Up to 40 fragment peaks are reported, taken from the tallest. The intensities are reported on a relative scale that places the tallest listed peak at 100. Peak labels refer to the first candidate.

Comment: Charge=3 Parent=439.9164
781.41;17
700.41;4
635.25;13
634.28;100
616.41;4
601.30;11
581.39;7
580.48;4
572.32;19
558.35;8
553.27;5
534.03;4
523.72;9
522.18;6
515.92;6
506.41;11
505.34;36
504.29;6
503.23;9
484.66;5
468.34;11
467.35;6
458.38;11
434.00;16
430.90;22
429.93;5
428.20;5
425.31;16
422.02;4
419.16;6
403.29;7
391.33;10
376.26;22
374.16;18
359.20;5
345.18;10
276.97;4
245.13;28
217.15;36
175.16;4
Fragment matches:
mz,ion
175.16,y1 +R
403.29,y3 +PM
601.30,y5 +PT
359.20,b4^2
572.32,b8^2
553.27,b3-17
700.41,b4-17
434.00,precursor-18^3
Call: [+229.1629]-RPSFPTPMR 0.90
Modifications: a TMT 6/10/11-plex tag on the N-terminus | Bonds covered: 3 of 8 | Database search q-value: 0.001 | Precursor neutral mass: 1316.727 Da

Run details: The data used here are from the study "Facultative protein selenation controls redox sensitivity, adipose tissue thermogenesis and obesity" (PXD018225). This sample is of Mus musculus origin. Proteins were subjected to digestion with trypsin. Acquisition: CID on LTQ Orbitrap Velos. Fragment tolerance: 0.5 m/z.